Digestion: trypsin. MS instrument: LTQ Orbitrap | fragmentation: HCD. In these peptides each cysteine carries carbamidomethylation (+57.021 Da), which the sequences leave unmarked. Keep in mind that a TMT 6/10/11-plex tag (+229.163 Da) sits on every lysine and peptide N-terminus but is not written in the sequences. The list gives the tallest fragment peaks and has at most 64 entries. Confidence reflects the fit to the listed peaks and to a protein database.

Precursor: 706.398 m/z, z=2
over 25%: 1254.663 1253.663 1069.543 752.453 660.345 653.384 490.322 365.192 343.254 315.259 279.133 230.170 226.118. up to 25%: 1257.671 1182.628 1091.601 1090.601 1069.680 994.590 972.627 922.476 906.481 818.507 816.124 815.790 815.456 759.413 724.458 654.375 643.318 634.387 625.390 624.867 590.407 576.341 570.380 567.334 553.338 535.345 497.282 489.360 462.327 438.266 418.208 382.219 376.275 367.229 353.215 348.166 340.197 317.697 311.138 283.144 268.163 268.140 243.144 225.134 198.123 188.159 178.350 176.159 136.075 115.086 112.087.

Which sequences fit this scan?
LFYVPQRPY, probability 98%

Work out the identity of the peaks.
112.09: imm. R-NH3
136.08: imm. Y
198.12: internal PQ-CO
226.12: internal PQ
230.17: whole tag
279.13: y2
283.14: internal FY-CO
311.14: internal FY
315.26: a1
343.25: b1
382.22: internal PQR
418.21: y3-NH3
462.33: a2
490.32: b2
567.33: b7^2
625.39: a3
643.32: y5-NH3
653.38: b3
660.35: y5
724.46: a4
752.45: b4
759.41: y6
922.48: y7
1069.54: y8